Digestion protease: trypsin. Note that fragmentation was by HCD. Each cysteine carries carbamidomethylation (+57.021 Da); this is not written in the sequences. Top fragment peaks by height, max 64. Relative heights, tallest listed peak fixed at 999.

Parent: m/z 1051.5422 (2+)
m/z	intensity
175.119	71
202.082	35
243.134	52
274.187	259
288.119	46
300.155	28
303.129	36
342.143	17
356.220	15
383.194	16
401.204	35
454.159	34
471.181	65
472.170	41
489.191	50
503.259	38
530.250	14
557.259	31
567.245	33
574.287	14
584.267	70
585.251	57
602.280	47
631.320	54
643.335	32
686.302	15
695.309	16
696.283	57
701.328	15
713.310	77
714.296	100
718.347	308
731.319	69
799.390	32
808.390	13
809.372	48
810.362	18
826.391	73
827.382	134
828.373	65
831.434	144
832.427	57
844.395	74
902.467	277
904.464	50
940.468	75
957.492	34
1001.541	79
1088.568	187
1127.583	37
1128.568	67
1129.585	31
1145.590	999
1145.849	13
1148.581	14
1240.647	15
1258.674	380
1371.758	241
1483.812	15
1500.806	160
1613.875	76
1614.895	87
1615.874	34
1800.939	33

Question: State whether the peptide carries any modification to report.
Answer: No modifications to list.

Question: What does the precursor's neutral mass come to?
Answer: 2101.070 Da, which is the difference m/z − 1.00728 multiplied by 2.

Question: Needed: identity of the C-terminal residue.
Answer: R (arginine).

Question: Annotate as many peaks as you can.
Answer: 1145.59 is y11; 1258.67 is y12; 718.35 is y6; 902.47 is y8; 274.19 is y2; 1371.76 is y13; 1088.57 is y10; 1500.81 is y14; 831.43 is y7; 827.38 is b8-NH3; 714.30 is b7-NH3; 1001.54 is y9; 713.31 is b7-H2O; 1613.88 is y15; 940.47 is b9-NH3; 844.40 is b8; 826.39 is b8-H2O; 175.12 is y1; 584.27 is b6-H2O; 731.32 is b7; 1128.57 is y11-NH3; 471.18 is b5-H2O; 585.25 is b6-NH3; 631.32 is y5; 243.13 is internal EL; 489.19 is b5; 602.28 is b6; 288.12 is internal TGE; 472.17 is b5-NH3; 503.26 is y4; 1127.58 is y11-H2O; 303.13 is b3; 202.08 is b2; 401.20 is internal TGEL; 957.49 is b9; 300.16 is internal GEL; 342.14 is b4-H2O; 1240.65 is y12-H2O; 701.33 is y6-NH3; 356.22 is internal LEL

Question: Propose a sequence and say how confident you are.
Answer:
- SNTGELELIGSVAISQNDVR: high

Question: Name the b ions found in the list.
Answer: b2, b3, b5, b6, b7, b8 and b9.

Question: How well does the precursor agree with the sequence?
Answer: The m/z should be 1051.5398 in theory, so the error is +2.2 ppm.

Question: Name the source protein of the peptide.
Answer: FecR protein domain-containing protein (B9G79_07185, A0A1Z3N7B9, Bdellovibrio bacteriovorus), residues 36 to 55.

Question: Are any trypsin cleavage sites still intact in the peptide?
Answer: There are none.